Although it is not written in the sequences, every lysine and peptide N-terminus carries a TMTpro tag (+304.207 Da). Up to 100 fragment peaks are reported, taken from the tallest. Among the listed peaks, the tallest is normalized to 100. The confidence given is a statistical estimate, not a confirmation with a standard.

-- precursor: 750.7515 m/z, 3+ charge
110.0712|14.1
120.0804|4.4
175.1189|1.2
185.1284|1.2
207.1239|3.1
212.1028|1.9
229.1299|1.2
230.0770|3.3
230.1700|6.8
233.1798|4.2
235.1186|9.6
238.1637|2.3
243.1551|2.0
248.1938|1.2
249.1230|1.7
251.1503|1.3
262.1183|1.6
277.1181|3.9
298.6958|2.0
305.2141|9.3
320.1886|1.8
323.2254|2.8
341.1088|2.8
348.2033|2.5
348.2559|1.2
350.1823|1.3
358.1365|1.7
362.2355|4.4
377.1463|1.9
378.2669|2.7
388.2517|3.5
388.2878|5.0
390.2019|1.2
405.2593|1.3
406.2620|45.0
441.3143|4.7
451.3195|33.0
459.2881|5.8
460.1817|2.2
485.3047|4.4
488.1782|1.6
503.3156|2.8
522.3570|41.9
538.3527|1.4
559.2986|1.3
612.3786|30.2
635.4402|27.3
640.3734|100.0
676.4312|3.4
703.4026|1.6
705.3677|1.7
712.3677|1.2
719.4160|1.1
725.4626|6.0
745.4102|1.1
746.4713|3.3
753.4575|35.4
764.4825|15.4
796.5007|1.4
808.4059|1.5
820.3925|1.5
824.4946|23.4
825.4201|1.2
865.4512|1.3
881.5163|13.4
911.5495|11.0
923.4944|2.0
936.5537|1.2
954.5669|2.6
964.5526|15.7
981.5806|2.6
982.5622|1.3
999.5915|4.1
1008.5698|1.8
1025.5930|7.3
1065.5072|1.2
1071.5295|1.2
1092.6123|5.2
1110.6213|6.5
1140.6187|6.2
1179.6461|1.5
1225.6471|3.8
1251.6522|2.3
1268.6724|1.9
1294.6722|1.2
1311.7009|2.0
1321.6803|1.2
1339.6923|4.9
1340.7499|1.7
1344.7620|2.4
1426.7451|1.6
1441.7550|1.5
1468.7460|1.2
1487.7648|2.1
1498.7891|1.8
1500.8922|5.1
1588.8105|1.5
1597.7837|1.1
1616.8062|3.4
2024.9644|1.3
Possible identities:
* TPHLAGTQN[+0.9840]NFELAK: 99%
PTMs: deamidation on N9; Matched intensity: 82%; Bonds covered: 14 of 14; Protein's organism: Mus musculus; Measured neutral mass: 2249.233 Da
Fragment assignments:
m/z 640.3734: b3
m/z 406.2620: b1
m/z 522.3570: y2
m/z 753.4575: b4
m/z 451.3195: y1
m/z 612.3786: a3
m/z 635.4402: y3
m/z 824.4946: b5
m/z 964.5526: b7-H2O
m/z 764.4825: y4
m/z 110.0712: immonium H
m/z 881.5163: b6
m/z 911.5495: y5
m/z 235.1186: int PH
m/z 305.2141: intact tag
m/z 1025.5930: y6
m/z 1110.6213: b8
m/z 1140.6187: y7
m/z 725.4626: a4
m/z 1092.6123: b8-H2O
m/z 1339.6923: b10
m/z 485.3047: b2-H2O
m/z 120.0804: immonium F
m/z 277.1181: int FE
m/z 1225.6471: b9
m/z 746.4713: y4-H2O
m/z 230.0770: int N[+0.9840]N
m/z 207.1239: int PH-CO
m/z 503.3156: b2
m/z 378.2669: a1
m/z 954.5669: a7
m/z 348.2033: int PHL
m/z 1251.6522: y8-NH3
m/z 1311.7009: a10
m/z 377.1463: int N[+0.9840]NF
m/z 1268.6724: y8
m/z 1008.5698: y6-NH3
m/z 705.3677: y10-NH3 2+
m/z 358.1365: int QN[+0.9840]N
m/z 249.1230: int FE-CO
m/z 262.1183: int NF
m/z 1426.7451: y10
m/z 808.4059: b12 2+
m/z 796.5007: a5
m/z 982.5622: b7
m/z 251.1503: int HL
m/z 185.1284: int LA
m/z 1321.6803: b10-H2O
m/z 390.2019: int FEL
m/z 1468.7460: b11-H2O
m/z 1597.7837: b12-H2O

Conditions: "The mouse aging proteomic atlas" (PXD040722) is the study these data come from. The sample material stems from Mus musculus. Protease: trypsin. These spectra were measured on Orbitrap Fusion Lumos.